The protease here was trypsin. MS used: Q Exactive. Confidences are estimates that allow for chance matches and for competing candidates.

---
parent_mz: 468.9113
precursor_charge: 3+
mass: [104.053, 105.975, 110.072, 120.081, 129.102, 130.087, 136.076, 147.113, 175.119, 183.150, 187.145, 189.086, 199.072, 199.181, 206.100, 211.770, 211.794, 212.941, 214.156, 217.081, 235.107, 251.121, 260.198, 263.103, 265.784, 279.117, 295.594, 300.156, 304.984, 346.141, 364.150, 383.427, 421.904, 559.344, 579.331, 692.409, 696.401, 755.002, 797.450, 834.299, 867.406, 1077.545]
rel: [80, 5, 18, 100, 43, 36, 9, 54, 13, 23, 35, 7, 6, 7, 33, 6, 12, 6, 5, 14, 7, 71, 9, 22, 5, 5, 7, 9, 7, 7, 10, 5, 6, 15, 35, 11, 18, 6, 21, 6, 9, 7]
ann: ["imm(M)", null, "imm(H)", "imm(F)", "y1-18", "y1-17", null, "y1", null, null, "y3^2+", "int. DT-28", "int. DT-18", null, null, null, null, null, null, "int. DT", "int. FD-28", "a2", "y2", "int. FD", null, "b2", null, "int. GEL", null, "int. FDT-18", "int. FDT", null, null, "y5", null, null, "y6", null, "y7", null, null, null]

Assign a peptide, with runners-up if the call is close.
MFDTLTHGELLK
Assignment confidence: 0.99
Competing matches: none

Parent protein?
Uncharacterized protein YnbB (ynbB, P94479), residues 1 to 12.